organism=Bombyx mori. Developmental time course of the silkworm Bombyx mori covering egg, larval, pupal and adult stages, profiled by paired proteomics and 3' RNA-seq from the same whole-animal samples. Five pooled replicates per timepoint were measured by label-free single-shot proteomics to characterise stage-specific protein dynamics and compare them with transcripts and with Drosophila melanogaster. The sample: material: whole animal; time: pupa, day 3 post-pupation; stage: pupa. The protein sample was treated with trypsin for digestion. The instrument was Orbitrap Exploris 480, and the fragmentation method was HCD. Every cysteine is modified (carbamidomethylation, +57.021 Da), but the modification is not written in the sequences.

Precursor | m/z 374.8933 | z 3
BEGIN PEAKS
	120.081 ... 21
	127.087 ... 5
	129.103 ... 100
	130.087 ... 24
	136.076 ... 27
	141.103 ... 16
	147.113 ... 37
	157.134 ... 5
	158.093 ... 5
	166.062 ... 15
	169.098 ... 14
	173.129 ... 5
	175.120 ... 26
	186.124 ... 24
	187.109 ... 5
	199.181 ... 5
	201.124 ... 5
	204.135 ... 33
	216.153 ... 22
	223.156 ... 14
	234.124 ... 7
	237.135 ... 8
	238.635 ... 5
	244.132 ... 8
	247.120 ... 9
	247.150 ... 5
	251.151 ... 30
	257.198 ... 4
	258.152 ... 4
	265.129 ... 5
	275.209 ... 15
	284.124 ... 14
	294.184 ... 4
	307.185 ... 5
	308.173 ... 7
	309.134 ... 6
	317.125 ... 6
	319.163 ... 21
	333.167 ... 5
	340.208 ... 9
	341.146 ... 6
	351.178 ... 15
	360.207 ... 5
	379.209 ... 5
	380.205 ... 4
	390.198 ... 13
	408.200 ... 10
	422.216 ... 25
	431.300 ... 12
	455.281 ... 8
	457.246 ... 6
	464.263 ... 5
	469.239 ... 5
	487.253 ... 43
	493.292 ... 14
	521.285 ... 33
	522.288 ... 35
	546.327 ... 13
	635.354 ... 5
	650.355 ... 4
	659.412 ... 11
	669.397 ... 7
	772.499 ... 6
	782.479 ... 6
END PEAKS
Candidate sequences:
  NVHIIDGVKK (prob. 99%)
Modified residues: none
Chemical formula: C50H87N15O14
Calculated monoisotopic mass: 1121.6557 Da
Bond coverage: 7 of 9
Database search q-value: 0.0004
Source protein: Bombyrin (Q95P97)
Location: 73-82
Taxon: Bombyx mori
Neutral mass: 1121.658 Da
Order taken from the database: N1-V2, G7-V8
Identified fragments:
129.10 → y1-H2O
147.11 → y1
186.12 → a2
130.09 → y1-NH3
216.15 → y4^2
275.21 → y2
351.18 → b3
546.33 → y5
431.30 → y4
659.41 → y6
455.28 → y8^2
772.50 → y7
464.26 → b4
333.17 → b3-H2O
257.20 → y2-H2O